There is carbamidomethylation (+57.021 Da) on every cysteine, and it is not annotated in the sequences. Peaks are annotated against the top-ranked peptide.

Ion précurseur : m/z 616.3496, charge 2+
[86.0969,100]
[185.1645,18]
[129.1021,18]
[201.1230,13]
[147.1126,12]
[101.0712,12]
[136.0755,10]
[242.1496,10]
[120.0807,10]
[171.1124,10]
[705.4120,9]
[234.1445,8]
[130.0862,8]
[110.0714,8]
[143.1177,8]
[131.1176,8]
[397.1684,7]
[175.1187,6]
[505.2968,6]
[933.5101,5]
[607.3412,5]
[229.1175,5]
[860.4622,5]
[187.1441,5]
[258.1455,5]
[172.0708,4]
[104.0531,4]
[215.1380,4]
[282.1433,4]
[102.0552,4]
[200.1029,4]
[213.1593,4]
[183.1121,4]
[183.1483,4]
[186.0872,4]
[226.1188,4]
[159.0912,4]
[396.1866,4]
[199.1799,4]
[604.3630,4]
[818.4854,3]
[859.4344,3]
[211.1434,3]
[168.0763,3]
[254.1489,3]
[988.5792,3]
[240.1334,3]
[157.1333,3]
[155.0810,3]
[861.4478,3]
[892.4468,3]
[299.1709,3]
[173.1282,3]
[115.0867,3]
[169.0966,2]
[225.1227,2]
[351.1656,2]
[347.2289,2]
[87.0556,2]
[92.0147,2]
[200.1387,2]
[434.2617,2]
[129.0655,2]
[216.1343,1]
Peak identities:
147.1126,y1 +K
234.1445,y2 +S
347.2289,y3 +I
434.2617,y4 +S
505.2968,y5 +A
604.3630,y6 +V
705.4120,y7 +T
186.0872,b2 +QG
299.1709,b3 +L
129.1021,y1-H2O
130.0862,y1-NH3
216.1343,y2-H2O
168.0763,b2-H2O
282.1433,b3-NH3
396.1866,b4-H2O
397.1684,b4-NH3
101.0712,a1
607.3412,prec-H2O++
143.1177,internal-GL-CO
171.1124,internal-GL
173.1282,internal-TV-CO
183.1121,internal-TV-H2O
187.1441,internal-IT-CO
201.1230,internal-TV
215.1380,internal-IT
229.1175,internal-LD
240.1334,internal-VAS-H2O
258.1455,internal-VAS
86.0969,Imm-L/I
Peptide call: QGLDITVASISK (very strong, 99%)
Theoretical neutral mass: 1230.6820 Da
Mass error: +2.2 ppm
Explained intensity: 63%
Bond coverage: 9 of 11
Observed mass: 1230.685 Da

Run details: Source organism: Phaeocystis antarctica. Proteolysis was carried out with trypsin. The mass spectrometer used for acquisition was Q Exactive.